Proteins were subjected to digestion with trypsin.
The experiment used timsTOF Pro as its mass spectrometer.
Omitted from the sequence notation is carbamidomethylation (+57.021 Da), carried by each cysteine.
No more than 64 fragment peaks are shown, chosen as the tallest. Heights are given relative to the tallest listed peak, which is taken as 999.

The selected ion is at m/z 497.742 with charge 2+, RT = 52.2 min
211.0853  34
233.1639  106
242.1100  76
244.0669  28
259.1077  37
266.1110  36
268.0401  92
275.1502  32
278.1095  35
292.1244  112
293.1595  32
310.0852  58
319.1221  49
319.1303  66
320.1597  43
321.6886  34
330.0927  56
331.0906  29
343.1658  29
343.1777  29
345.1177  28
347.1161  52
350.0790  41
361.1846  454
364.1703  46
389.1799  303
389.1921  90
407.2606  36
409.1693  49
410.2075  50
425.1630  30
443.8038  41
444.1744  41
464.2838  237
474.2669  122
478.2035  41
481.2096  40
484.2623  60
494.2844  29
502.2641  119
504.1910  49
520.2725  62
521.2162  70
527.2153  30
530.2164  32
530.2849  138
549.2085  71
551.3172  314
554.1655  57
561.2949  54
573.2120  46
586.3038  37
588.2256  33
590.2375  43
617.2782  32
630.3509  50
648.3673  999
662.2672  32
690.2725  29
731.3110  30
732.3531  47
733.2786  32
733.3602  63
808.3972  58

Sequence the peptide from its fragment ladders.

With a charge of 2+, the precursor at m/z 497.742 amounts to 993.469 Da as a neutral molecule.

y series (read from the C-terminus; start 19.018, water plus a proton):
y(n) 407.2606: +388.2428 = an unresolved gap
y(n) 464.2838: +57.0232 = G
y(n) 551.3172: +87.0334 = S
y(n) 648.3673: +97.0501 = P
y(n) 808.3972: +160.0299 = C(+57.02)
The gap from the last y ion to the whole peptide (MH+) is 186.08, which corresponds to W

Here is the b series, read from the N-terminus and starting from a proton (1.007):
b2 347.1161: +346.1088 = a gap consistent with C(+57.02) + W
b(n) 588.2256: +241.1095 = an unresolved gap
End of the b ladder to MH+ - H2O: 388.24 = an unresolved gap

Sequence with mass gaps: WCPSG[388.2428].

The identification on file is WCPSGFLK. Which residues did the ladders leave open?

Gap 388.2428 -> FLK (388.247)
Calculated mass 993.474 Da; observed 993.469 Da.

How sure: 0.99
Peak labels:
int. PSG	242.11
a2	319.12
b2	347.12
int. PSGF	389.18
y3	407.26
y4	464.28
int. PSGFL	502.26
y5	551.32
b5	588.23
y6-H2O	630.35
y6	648.37
y7	808.40